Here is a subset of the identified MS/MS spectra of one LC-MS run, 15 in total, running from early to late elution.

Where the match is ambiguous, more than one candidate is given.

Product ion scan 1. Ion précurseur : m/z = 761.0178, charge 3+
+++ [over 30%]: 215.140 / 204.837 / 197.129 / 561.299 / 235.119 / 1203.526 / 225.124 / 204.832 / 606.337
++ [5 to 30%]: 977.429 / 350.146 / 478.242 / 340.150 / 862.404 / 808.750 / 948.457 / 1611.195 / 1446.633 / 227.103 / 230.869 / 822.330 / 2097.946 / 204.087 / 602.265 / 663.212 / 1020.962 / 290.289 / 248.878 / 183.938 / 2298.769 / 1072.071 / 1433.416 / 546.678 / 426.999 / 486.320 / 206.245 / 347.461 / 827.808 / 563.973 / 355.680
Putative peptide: EIDDPHDKKPEDWDEREK (0.90)
Ions assigned:
* 215.14 = a2
* 225.12 = b2-H2O
* 340.15 = b3-H2O
* 350.15 = int(DPH)
* 478.24 = int(PHDK)
* 561.30 = y4
* 602.27 = y9²⁺
* 606.34 = int(PHDKK)
* 822.33 = b7
* 862.40 = y6
* 977.43 = y7
* 1203.53 = y9

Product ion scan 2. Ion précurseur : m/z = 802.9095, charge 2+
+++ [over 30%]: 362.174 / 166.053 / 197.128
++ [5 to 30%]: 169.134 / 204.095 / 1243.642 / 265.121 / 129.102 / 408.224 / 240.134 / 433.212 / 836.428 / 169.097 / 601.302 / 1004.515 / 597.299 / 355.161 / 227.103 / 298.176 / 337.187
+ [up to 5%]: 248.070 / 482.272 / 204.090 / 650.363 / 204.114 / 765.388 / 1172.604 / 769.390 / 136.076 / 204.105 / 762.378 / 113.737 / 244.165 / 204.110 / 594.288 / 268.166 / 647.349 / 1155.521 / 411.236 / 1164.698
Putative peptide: GGKPEQPAAPAPAAPVM[+15.9949] (0.99)
Ions assigned:
* 166.05 = y1
* 169.10 = int(PA)
* 169.13 = int(PV-CO)
* 197.13 = int(PV)
* 227.10 = int(PE)
* 240.13 = int(PAA)
* 265.12 = y2
* 268.17 = int(APV)
* 298.18 = y3-CH4SO
* 337.19 = int(PAAP)
* 355.16 = int(PEQ)
* 362.17 = y3
* 408.22 = int(PAAPA)
* 433.21 = y4
* 594.29 = int(PEQPAA)
* 597.30 = b6
* 601.30 = y6
* 765.39 = b8
* 769.39 = y8
* 836.43 = b9
* 1004.52 = b11
* 1172.60 = b13
* 1243.64 = b14

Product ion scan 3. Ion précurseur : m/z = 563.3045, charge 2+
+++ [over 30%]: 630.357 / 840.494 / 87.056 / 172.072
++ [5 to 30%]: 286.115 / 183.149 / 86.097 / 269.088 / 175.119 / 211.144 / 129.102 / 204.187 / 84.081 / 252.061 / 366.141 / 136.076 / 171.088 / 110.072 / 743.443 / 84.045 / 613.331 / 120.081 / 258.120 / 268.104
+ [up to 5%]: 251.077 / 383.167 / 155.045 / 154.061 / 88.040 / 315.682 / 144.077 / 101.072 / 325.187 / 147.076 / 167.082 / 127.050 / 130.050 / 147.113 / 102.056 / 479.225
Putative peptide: NGNPIPGTTVR (0.99)
Ions assigned:
* 86.10 = imm L/I
* 87.06 = a1
* 144.08 = a2
* 154.06 = b2-H2O
* 155.05 = b2-NH3
* 172.07 = b2
* 175.12 = y1
* 183.15 = int(PI-CO)
* 211.14 = int(PI)
* 258.12 = a3
* 268.10 = b3-H2O
* 269.09 = b3-NH3
* 286.12 = b3
* 315.68 = y6²⁺
* 325.19 = int(NPI)
* 366.14 = b4-NH3
* 383.17 = b4
* 479.23 = b5-NH3
* 613.33 = y6-NH3
* 630.36 = y6
* 743.44 = y7
* 840.49 = y8

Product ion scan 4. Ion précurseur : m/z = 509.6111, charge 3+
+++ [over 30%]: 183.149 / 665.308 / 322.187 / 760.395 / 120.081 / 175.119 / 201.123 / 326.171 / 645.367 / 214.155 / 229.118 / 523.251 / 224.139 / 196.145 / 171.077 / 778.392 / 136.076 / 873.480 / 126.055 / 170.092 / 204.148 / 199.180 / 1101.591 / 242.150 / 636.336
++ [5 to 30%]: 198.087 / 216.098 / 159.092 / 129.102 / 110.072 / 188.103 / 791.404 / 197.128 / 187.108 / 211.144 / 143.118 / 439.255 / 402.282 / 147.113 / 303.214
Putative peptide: QSPIDLIDNEVKR (0.99)
Ions assigned:
* 175.12 = y1
* 188.10 = a2
* 198.09 = b2-H2O
* 216.10 = b2
* 303.21 = y2
* 326.17 = int(PID)
* 402.28 = y3
* 439.26 = int(PIDL)
* 523.25 = b5-H2O
* 636.34 = b6-H2O
* 645.37 = y5
* 760.40 = y6
* 873.48 = y7
* 1101.59 = y9

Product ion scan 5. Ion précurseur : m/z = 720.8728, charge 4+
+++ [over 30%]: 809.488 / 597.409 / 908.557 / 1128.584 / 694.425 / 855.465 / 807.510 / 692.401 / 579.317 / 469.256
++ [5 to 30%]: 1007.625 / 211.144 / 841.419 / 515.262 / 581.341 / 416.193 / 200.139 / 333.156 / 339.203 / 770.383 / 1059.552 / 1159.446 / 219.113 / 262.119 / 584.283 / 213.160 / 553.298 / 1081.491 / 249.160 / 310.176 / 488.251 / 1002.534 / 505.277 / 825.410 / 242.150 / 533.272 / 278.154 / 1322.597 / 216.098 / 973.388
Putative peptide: AGKPVAGIIVEPIQGEGGDNHASVDFFR (0.90)
Ions assigned:
* 242.15 = int(AGI)
* 339.20 = b8-NH3²⁺
* 469.26 = y3
* 581.34 = b7
* 584.28 = y4
* 694.43 = b8
* 770.38 = y6
* 807.51 = b9
* 841.42 = y7
Likely interfering peptide: FANTVVPDPIVIR (2+), giving b2 219.11, b3 333.16, b5 533.27, y5 597.41, y7 809.49, y8 908.56, y9 1007.63

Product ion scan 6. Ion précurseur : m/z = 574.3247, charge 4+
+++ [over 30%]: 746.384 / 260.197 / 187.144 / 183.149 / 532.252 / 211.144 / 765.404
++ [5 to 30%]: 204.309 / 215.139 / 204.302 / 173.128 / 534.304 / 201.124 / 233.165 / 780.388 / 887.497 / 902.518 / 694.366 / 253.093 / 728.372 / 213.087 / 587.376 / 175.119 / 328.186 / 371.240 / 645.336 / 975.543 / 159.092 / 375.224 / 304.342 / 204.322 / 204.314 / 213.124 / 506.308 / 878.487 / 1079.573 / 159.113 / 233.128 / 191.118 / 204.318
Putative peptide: TIRYPDPLISVHDTVVLDIK (0.90)
Ions assigned:
* 173.13 = int(IS-CO)
* 183.15 = int(PL-CO)
* 187.14 = a2
* 201.12 = int(IS)
* 211.14 = int(PL)
* 213.09 = int(PD)
* 215.14 = b2
* 253.09 = int(HD)
* 260.20 = y2
* 328.19 = int(VLD)
* 371.24 = b3
* 375.22 = y3
* 506.31 = a4
* 532.25 = int(RYPD)
* 534.30 = b4
* 587.38 = y5
* 728.37 = b6-H2O
* 746.38 = b6
* 902.52 = y8

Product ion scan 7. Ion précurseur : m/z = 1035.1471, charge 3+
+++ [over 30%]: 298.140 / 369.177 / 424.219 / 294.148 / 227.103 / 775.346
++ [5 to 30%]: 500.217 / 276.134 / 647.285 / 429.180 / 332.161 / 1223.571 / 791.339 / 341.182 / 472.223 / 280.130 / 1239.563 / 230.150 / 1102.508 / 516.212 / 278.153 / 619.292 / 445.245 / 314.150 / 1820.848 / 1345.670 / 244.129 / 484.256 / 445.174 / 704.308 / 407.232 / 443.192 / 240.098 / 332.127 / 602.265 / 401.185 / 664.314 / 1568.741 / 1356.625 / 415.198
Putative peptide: APEAMFQPSFLGMESAGIHETTYNSIM[+15.9949]K (0.90)
Ions assigned:
* 227.10 = int(PE)
* 230.15 = y2-CH4SO
* 276.13 = int(FQ)
* 280.13 = b3-H2O
* 294.15 = y2
* 298.14 = b3
* 314.15 = int(PSF-H2O)
* 332.13 = int(EAM)
* 332.16 = int(PSF)
* 341.18 = a4
* 369.18 = b4
* 407.23 = y3
* 429.18 = int(PEAM)
* 445.25 = int(PSFL)
* 472.22 = a5
* 500.22 = b5
* 619.29 = a6
* 647.29 = b6
* 704.31 = int(PEAMFQ)
* 775.35 = b7
* 1102.51 = y9
* 1239.56 = y10
* 1345.67 = y12-CH4SO
* 1820.85 = y17-CH4SO

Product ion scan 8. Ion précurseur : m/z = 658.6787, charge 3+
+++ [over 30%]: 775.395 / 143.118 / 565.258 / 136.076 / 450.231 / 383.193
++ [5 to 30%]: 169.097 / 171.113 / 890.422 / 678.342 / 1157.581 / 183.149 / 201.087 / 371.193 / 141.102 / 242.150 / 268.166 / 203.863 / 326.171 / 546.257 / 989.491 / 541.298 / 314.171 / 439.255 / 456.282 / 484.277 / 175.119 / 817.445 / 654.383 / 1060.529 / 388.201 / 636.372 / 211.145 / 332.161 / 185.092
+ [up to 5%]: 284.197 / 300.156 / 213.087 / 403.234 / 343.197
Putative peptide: GIAELGIYPAVDPLDSTSR (0.99)
Ions assigned:
* 136.08 = imm Y
* 141.10 = int(PA-CO)
* 143.12 = a2
* 169.10 = int(PA)
* 171.11 = b2
* 175.12 = y1
* 183.15 = int(PL-CO)
* 185.09 = int(DP-CO)
* 201.09 = int(AE)
* 211.15 = int(PL)
* 213.09 = int(DP)
* 242.15 = b3
* 268.17 = int(PAV)
* 284.20 = int(LGI)
* 300.16 = int(ELG)
* 314.17 = int(IAE)
* 326.17 = int(DPL)
* 332.16 = int(YPA)
* 343.20 = a4
* 371.19 = b4
* 383.19 = int(PAVD)
* 388.20 = y7²⁺
* 450.23 = y4
* 456.28 = a5
* 484.28 = b5
* 541.30 = b6
* 565.26 = y5
* 636.37 = b7-H2O
* 654.38 = b7
* 678.34 = y6
* 775.40 = y7
* 817.45 = b8
* 890.42 = y8
* 989.49 = y9
* 1060.53 = y10
* 1157.58 = y11

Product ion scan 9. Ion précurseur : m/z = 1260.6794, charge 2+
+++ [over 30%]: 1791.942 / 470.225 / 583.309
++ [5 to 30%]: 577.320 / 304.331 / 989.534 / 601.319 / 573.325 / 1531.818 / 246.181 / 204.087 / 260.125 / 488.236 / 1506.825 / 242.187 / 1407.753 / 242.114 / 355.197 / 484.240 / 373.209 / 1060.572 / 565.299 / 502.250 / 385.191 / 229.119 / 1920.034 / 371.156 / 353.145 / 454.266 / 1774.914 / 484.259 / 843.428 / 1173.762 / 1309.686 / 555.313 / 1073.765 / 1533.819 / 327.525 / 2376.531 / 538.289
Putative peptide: VETGTLKPGMVVTFAPAMLTTEVK (0.90)
Ions assigned:
* 229.12 = b2
* 242.11 = int(TGT-H2O)
* 242.19 = int(LK)
* 246.18 = y2
* 260.13 = int(TGT)
* 373.21 = int(TGTL)
* 385.19 = int(PGMV)
* 470.23 = b5-H2O
* 484.26 = int(PGMVV)
* 488.24 = b5
* 573.33 = a6
* 577.32 = y5
* 583.31 = b6-H2O
* 601.32 = b6
* 989.53 = y9
* 1060.57 = y10
* 1407.75 = y13
* 1506.83 = y14
* 1531.82 = b15
* 1774.91 = y17-NH3
* 1791.94 = y17
* 1920.03 = y18

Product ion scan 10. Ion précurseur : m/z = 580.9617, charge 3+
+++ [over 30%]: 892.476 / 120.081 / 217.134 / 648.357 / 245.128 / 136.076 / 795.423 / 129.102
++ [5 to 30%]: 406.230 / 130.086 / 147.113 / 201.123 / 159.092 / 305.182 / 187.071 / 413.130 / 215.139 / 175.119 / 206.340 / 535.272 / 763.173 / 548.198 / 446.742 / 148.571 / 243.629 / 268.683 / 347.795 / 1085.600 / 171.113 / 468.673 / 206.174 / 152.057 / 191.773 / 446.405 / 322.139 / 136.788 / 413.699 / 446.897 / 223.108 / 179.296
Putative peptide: EYADSLGIPFLETSAK (0.90)
Ions assigned:
* 120.08 = imm F
* 129.10 = y1-H2O
* 130.09 = y1-NH3
* 136.08 = imm Y
* 147.11 = y1
* 171.11 = int(LG)
* 187.07 = int(AD)
* 201.12 = y2-NH3
* 217.13 = int(PF-CO)
* 245.13 = int(PF)
* 305.18 = y3
* 406.23 = y4
* 446.74 = y8²⁺
* 535.27 = y5
* 548.20 = b5-H2O
* 648.36 = y6
* 795.42 = y7
* 892.48 = y8

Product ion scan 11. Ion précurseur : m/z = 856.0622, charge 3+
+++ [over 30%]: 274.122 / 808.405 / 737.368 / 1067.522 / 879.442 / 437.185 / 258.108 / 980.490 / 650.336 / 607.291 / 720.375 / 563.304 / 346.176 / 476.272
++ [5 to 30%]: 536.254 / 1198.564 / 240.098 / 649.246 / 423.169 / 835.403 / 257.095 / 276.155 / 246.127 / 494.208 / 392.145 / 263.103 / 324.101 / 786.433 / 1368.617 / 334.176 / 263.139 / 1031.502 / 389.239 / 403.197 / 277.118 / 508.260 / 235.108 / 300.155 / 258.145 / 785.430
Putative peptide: LC[+57.0215]YVALDFEQEMSTAASSSSLEK (0.99)
Ions assigned:
* 235.11 = int(DF-CO)
* 240.10 = int(EQ-H2O)
* 246.13 = a2
* 258.11 = int(EQ)
* 258.15 = y2-H2O
* 263.10 = int(DF)
* 263.14 = int(YV)
* 274.12 = b2
* 276.16 = y2
* 277.12 = int(FE)
* 300.16 = int(ALD)
* 324.10 = int(C[+57.0215]Y)
* 334.18 = int(YVA)
* 389.24 = y3
* 392.15 = int(DFE)
* 423.17 = int(C[+57.0215]YV)
* 437.19 = b3
* 476.27 = y4
* 494.21 = int(C[+57.0215]YVA)
* 508.26 = a4
* 536.25 = b4
* 563.30 = y5
* 607.29 = b5
* 650.34 = y6
* 720.38 = b6
* 737.37 = y7
* 808.41 = y8
* 835.40 = b7
* 879.44 = y9
* 980.49 = y10
* 1067.52 = y11
* 1198.56 = y12
* 1368.62 = b11

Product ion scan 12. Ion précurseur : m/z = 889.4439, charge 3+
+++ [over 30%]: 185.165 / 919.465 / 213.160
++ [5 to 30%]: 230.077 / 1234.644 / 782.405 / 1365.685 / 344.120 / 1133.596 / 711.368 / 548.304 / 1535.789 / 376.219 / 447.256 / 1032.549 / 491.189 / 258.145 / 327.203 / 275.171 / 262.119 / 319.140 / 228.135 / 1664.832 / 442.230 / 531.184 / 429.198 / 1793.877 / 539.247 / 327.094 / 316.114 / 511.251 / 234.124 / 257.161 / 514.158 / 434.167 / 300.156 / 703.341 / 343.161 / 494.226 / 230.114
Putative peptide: VINDNFGIEEGLMTTIHAYTATQK (0.99)
Ions assigned:
* 185.17 = a2
* 213.16 = b2
* 228.14 = int(IN)
* 230.08 = int(ND)
* 230.11 = int(TQ)
* 234.12 = int(NF-CO)
* 257.16 = y2-H2O
* 258.15 = y2-NH3
* 262.12 = int(NF)
* 275.17 = y2
* 300.16 = int(GIE)
* 316.11 = int(EEG)
* 319.14 = int(NFG)
* 327.20 = b3
* 343.16 = int(IND)
* 344.12 = int(NDN)
* 376.22 = y3
* 429.20 = int(GIEE)
* 434.17 = int(DNFG)
* 442.23 = b4
* 447.26 = y4
* 491.19 = int(NDNF)
* 539.25 = b5-NH3
* 548.30 = y5
* 703.34 = b6
* 711.37 = y6
* 782.41 = y7
* 919.47 = y8
* 1032.55 = y9
* 1133.60 = y10
* 1234.64 = y11
* 1365.69 = y12
* 1535.79 = y14
* 1664.83 = y15
* 1793.88 = y16

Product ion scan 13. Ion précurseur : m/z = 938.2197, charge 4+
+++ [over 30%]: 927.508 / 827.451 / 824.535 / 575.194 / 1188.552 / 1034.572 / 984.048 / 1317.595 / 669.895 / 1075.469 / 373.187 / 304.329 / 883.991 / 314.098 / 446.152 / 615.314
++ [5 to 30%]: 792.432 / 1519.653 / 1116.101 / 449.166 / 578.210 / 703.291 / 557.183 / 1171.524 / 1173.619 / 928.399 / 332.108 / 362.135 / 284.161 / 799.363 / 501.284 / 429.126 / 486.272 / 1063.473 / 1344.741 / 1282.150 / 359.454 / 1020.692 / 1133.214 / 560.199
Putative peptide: NTDDEKPQFLESDYTISIAEDAETGRPLAAILAR (0.90)
Ions assigned:
* 314.10 = b3-NH3
* 332.11 = int(TDD)
* 373.19 = int(PQF)
* 429.13 = b4-NH3
* 446.15 = b4
* 486.27 = int(PQFL)
* 501.28 = int(KPQF)
* 557.18 = b5-H2O
* 575.19 = b5
* 615.31 = int(PQFLE)
* 669.90 = y13²⁺
* 703.29 = b6
* 824.54 = y8
* 827.45 = y16²⁺
* 883.99 = y17²⁺
* 927.51 = y18²⁺
* 928.40 = b8
* 984.05 = y19²⁺
* 1034.57 = y20²⁺
* 1075.47 = b9
* 1116.10 = y21²⁺
* 1171.52 = b10-NH3
* 1173.62 = y22²⁺
* 1188.55 = b10
* 1317.60 = b11
* 1519.65 = b13

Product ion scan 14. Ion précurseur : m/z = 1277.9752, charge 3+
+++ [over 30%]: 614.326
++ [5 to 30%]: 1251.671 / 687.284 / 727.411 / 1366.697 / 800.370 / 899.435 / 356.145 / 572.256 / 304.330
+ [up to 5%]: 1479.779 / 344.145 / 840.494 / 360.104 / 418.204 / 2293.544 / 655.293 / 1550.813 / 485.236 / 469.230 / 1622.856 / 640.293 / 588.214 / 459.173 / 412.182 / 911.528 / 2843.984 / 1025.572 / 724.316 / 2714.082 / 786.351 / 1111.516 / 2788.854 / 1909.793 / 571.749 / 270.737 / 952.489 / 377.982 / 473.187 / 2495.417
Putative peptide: DIDEDVLVETLSPEEIADLNAAIDPENALLPVNER (0.90)
Ions assigned:
* 344.15 = b3
* 356.15 = int(PEE)
* 360.10 = int(DED)
* 412.18 = int(PENA)
* 418.20 = y3
* 459.17 = int(DEDV)
* 469.23 = int(PEEI)
* 473.19 = b4
* 588.21 = b5
* 614.33 = y5
* 655.29 = int(PEEIAD)
* 687.28 = b6
* 727.41 = y6
* 800.37 = b7
* 840.49 = y7
* 899.44 = b8
* 911.53 = y8
* 1025.57 = y9
* 1111.52 = b10-H2O
* 1251.67 = y11
* 1366.70 = y12
* 1479.78 = y13
* 1550.81 = y14
* 1622.86 = y30²⁺

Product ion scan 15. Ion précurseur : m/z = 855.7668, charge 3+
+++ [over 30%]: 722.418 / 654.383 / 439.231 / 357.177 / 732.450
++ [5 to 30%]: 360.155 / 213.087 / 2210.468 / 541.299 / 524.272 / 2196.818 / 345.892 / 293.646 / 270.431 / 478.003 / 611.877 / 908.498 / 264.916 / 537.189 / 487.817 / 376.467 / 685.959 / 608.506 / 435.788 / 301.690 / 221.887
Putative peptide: QDLIAIPDFAAGAMENWGLITYR (0.90)
Ions assigned:
* 357.18 = b3
* 360.16 = int(PDF)
* 439.23 = y3
* 524.27 = b5-NH3
* 541.30 = b5
* 654.38 = b6
* 722.42 = y6
* 908.50 = y7

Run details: Peptides were produced with trypsin as the protease. Instrument of acquisition: Q Exactive.